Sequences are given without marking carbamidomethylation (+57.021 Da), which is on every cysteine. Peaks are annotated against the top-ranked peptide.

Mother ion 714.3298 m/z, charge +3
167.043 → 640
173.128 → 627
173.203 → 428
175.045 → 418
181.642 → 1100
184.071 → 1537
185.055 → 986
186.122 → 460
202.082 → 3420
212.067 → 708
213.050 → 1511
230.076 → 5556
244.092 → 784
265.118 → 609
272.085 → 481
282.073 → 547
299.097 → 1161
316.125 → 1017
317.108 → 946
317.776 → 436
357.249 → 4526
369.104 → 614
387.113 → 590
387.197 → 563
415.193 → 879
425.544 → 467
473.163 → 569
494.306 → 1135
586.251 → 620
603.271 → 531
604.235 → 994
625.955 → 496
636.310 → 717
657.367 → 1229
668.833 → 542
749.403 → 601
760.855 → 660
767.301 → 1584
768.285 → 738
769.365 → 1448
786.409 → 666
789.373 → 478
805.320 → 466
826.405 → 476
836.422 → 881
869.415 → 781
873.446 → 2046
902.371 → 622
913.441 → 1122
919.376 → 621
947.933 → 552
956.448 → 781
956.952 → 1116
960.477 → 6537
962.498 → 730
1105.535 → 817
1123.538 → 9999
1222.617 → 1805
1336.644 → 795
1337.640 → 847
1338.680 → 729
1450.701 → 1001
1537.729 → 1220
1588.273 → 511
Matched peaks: 357.25 (y3 +PIK), 494.31 (y4 +H), 657.37 (y5 +Y), 786.41 (y6 +E), 873.45 (y7 +S), 960.48 (y8 +S), 1123.54 (y9 +Y), 1222.62 (y10 +V), 1336.64 (y11 +N), 668.83 (y11^2), 1450.70 (y12 +N), 1537.73 (y13 +S), 769.37 (y13^2), 869.42 (y15^2 +SI), 956.45 (y17^2 +SS), 230.08 (b2 +ND), 317.11 (b3 +S), 805.32 (b8), 919.38 (b9 +N), 1105.54 (y9-18), 760.86 (y13-17^2), 947.93 (y17-17^2), 212.07 (b2-18), 213.05 (b2-17), 299.10 (b3-18), 387.11 (b4-17), 473.16 (b5-18), 586.25 (b6-18), 202.08 (a2), 316.13 (int SNN), 415.19 (int SNNV), 956.95 (y17^2 isotope), 1337.64 (y11 isotope)
Candidates:
  NDSSSISNNVYSSEYHPIK	0.99
Molecular formula: C91H137N25O35 | Intensity explained: 72% | Bond coverage: 14 of 18 | From protein: Uncharacterized membrane protein YDL180W (YDL180W, Q12301) | Location: 221-239 | Organism: Saccharomyces cerevisiae | Precursor neutral mass: 2139.968 Da | Residues whose order the peaks leave open: N1-D2, S5-I6, P17-K19

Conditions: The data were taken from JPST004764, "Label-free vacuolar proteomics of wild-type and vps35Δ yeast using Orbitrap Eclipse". Sample origin: Saccharomyces cerevisiae. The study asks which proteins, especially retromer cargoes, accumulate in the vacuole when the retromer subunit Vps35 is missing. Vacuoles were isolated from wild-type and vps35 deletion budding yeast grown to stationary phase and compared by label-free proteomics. Vacuole isolation from stationary-phase cells; digestion with the Preomics iST kit; label-free DDA on an Orbitrap Eclipse with FAIMS (-45/-65 V); Proteome Discoverer search against UniProt yeast, 1% FDR. Sample conditions: strain: BY4741; material: isolated vacuoles; genotype: vps35 deletion; time: stationary phase. Protease for the digest: trypsin. Spectra were acquired by HCD fragmentation; the instrument was Orbitrap Eclipse.